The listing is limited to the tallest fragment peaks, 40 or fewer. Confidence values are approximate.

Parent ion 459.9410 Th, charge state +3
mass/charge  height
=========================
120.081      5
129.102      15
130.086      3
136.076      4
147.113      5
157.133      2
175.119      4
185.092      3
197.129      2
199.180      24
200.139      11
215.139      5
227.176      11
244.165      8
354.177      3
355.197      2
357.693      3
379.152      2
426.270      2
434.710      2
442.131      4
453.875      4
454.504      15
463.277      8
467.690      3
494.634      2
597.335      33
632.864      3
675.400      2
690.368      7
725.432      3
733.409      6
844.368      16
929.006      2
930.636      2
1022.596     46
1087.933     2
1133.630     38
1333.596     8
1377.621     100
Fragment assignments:
- y9, 1022.596
- y10-H2O, 1133.630
- y5, 597.335
- a2, 199.180
- y1-H2O, 129.102
- b2, 227.176
- y2, 244.165
- y8++, 463.277
- y1, 147.113
- int PS, 185.092
- y6, 725.432
- y11++, 632.864
- y1-NH3, 130.086
- int PQQ, 354.177
- y3-NH3, 355.197
- int PSLK, 426.270
Hits: {"LLEPSLKPQQPK": 0.99}
Formula: C63H108N16O18
Intensity explained: 49%
Bond coverage: 8 of 11
Measured neutral mass: 1376.801 Da

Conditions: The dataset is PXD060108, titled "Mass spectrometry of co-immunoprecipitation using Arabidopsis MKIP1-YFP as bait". The biological source of the sample is Arabidopsis thaliana. Digestion protease: trypsin. Instrument of acquisition: Q Exactive. Fragments with a clear isotope pattern were recalculated as singly charged ions.